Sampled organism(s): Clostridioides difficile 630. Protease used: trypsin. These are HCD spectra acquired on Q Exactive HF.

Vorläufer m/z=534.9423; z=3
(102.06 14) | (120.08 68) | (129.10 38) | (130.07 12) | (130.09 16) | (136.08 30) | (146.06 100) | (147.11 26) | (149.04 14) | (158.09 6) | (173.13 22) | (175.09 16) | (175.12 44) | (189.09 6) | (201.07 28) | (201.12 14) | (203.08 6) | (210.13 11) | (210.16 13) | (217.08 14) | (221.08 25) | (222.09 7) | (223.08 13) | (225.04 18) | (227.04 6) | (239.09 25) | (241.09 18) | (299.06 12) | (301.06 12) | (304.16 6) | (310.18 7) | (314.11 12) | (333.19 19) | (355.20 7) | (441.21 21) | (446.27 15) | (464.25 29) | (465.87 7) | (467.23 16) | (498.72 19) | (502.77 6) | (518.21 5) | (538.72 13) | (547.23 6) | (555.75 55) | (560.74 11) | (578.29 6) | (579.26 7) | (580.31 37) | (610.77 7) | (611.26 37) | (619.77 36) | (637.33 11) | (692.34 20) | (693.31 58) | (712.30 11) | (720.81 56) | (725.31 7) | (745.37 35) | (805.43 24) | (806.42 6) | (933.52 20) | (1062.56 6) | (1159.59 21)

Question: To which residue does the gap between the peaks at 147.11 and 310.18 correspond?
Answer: The distance between the peaks is 163.07, which fits the residue mass of tyrosine (Y), 163.06.

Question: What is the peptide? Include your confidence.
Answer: ISENPEKINNPGYK (prob. 99%)

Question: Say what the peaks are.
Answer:
- y1-H2O, 129.10
- y10^2, 580.31
- y13^2, 745.37
- Y immonium, 136.08
- y4, 464.25
- y1, 147.11
- y7, 805.43
- a2, 173.13
- y8, 933.52
- y6, 692.34
- y1-NH3, 130.09
- E immonium, 102.06
- b2, 201.12
- y11^2, 637.33
- y2, 310.18
- int PEK, 355.20
- y9, 1062.56
- y5, 578.29